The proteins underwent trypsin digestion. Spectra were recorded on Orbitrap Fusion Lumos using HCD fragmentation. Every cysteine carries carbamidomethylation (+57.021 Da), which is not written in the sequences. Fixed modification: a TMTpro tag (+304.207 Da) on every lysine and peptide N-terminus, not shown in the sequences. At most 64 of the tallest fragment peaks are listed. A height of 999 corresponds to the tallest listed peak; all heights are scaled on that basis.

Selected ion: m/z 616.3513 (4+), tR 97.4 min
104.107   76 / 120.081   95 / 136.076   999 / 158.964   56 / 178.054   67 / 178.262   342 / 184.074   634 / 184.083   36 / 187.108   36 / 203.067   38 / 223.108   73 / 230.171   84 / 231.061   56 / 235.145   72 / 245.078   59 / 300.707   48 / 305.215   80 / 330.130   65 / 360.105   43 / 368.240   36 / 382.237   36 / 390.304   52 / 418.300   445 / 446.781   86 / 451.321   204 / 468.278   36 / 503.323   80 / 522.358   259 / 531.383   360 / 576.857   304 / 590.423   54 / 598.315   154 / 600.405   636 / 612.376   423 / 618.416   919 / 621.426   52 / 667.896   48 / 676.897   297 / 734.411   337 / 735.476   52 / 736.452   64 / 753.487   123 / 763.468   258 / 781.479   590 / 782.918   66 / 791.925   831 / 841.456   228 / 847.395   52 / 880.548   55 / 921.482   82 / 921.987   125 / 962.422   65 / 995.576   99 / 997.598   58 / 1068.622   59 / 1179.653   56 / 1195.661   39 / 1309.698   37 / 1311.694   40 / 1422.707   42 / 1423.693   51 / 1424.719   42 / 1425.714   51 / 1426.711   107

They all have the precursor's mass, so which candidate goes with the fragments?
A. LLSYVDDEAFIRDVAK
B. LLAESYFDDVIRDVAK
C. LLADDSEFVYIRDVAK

A

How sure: 99%
Interpreted peaks: 136.076 [imm(Y)] | 618.416 [b3+] | 791.925 [y11++] | 600.405 [b3-H2O+] | 781.479 [b4+] | 418.300 [b1+] | 612.376 [y8++] | 531.383 [b2+] | 734.411 [y10++] | 576.857 [y7++] | 676.897 [y9++] | 522.358 [y2+] | 763.468 [b4-H2O+] | 841.456 [y12++] | 451.321 [y1+] | 921.987 [b13++ M+1] | 753.487 [a4+] | 995.576 [b6+] | 120.081 [imm(F)] | 446.781 [y5++] | 921.482 [b13++] | 503.323 [y6++] | 305.215 [intact tag] | 782.918 [y11-H2O++] | 330.130 [int VDD] | 736.452 [y4+] | 245.078 [int DE] | 231.061 [int DD] | 880.548 [b5+] | 590.423 [a3+] | 621.426 [y3+] | 390.304 [a1+] | 667.896 [y9-H2O++] | 360.105 [int DDE] | 203.067 [int DD-CO]